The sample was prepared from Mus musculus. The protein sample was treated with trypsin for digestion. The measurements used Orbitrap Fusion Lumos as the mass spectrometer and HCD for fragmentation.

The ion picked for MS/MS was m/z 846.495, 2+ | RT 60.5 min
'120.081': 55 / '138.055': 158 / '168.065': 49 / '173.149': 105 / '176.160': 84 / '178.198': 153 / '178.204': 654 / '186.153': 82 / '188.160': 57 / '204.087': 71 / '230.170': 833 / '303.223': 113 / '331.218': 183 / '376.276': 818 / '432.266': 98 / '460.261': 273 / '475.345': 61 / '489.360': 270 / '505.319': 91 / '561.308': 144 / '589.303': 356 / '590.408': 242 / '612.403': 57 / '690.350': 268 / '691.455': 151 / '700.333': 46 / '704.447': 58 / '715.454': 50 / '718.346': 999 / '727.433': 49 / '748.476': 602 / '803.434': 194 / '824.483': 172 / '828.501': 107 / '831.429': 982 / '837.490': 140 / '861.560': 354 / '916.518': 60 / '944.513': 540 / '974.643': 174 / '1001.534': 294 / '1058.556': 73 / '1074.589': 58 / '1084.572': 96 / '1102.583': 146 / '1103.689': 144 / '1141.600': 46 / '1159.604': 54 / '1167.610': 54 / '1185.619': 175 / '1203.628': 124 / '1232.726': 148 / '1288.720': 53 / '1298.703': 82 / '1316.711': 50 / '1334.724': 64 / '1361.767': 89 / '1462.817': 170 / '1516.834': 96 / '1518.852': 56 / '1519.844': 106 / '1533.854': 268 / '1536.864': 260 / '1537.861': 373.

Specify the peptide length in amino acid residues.
It contains 11 residues.

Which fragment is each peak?
230.17 intact tag; 303.22 a1+; 331.22 b1+; 376.28 y1+; 432.27 a2+; 460.26 b2+; 489.36 y2+; 561.31 a3+; 589.30 b3+; 590.41 y3+; 690.35 a4+; 691.46 y4+; 700.33 b4-H2O+; 718.35 b4+; 748.48 y5+; 803.43 a5+; 831.43 b5+; 837.49 p-H2O++; 861.56 y6+; 916.52 a6+; 944.51 b6+; 974.64 y7+; 1001.53 b7+; 1074.59 a8+; 1084.57 b8-H2O+; 1102.58 b8+; 1103.69 y8+; 1185.62 b9-H2O+; 1203.63 b9+; 1232.73 y9+; 1288.72 a10+; 1298.70 b10-H2O+; 1316.71 b10+; 1361.77 y10+

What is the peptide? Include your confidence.
(tmt)-TEEELLGTTLK(tmt) - 0.99